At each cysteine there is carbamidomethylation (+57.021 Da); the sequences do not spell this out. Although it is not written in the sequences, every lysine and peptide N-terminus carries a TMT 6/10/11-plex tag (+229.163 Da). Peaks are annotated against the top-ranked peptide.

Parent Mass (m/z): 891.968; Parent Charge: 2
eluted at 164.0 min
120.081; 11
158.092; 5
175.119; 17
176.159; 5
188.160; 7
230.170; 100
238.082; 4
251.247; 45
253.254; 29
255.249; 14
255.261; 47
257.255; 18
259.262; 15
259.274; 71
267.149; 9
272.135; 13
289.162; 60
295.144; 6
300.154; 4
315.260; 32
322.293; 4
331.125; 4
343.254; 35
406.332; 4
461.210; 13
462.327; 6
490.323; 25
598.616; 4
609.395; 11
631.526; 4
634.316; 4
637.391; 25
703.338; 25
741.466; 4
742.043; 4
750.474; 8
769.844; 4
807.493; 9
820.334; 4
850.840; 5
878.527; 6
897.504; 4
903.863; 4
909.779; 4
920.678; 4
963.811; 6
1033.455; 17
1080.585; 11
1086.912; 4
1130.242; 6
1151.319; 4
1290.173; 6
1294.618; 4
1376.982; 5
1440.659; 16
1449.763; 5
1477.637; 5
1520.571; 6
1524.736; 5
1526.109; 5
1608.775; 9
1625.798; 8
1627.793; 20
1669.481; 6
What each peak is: cleaved tag = 230.17, y(2) = 289.16, b(1) = 343.25, a(1) = 315.26, b(3) = 637.39, b(2) = 490.32, y(6) = 703.34, y(1) = 175.12, y(10) = 1033.46, y(4) = 461.21, y(2)-NH3 = 272.14, Imm-F = 120.08, a(3) = 609.40, b(8) = 1080.59, b(5) = 807.49, b(4) = 750.47, a(2) = 462.33, b(6) = 878.53, y(1)-NH3 = 158.09, int. GASD = 331.13, int. LEG = 300.15
Proposed sequence: IFFIGASDLEGDNR, near certain, 99%
Modifications: only the fixed ones | Intensity explained: 50% | Cleavages seen: 10 of 13 | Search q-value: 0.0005 | From protein: C-type lectin domain-containing protein (MGAL_10B040715, A0A8B6CUX6) | Precursor neutral mass: 1781.921 Da | Residues whose order the peaks leave open: S7-D8, L9-E10, G11-D12

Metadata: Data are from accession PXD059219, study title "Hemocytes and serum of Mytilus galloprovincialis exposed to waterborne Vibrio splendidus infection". The sample is from Mytilus galloprovincialis. Recorded for this sample: run type: fraction series; material: hemocytes; tmt mix: 5 control and 5 Vibrio splendidus infected pools; fraction: high pH fraction 6. Digest: trypsin. Measured on LTQ Orbitrap Elite.